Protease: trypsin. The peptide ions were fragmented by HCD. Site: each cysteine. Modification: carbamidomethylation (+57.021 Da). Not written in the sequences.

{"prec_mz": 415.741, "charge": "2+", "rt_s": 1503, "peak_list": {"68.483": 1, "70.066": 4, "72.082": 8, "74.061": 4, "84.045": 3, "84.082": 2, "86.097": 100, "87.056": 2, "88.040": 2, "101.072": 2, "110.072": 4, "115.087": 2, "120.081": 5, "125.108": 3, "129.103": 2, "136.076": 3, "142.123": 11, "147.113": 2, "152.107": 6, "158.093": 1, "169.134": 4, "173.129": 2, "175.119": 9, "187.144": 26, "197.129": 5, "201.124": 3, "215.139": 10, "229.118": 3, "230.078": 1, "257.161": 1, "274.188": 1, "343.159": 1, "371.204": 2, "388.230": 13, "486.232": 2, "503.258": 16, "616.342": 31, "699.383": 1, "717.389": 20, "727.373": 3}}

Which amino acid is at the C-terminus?
R (arginine).

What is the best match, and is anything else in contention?
LTLDNVR
Reliability: 99%
Lower-ranked matches: none close

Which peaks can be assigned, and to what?
- 72.082: V immonium
- 74.061: T immonium
- 86.097: L/I immonium
- 87.056: N immonium
- 88.040: D immonium
- 158.093: y1-NH3
- 175.119: y1
- 187.144: a2
- 197.129: b2-H2O
- 201.124: int LD-CO
- 215.139: b2
- 229.118: int LD
- 230.078: int DN
- 257.161: y2-NH3
- 274.188: y2
- 343.159: int LDN
- 371.204: y3-NH3
- 388.230: y3
- 486.232: y4-NH3
- 503.258: y4
- 616.342: y5
- 699.383: y6-H2O
- 717.389: y6

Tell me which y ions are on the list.
y1, y2, y3, y4, y5 and y6.

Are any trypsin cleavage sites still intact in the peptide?
The peptide contains none.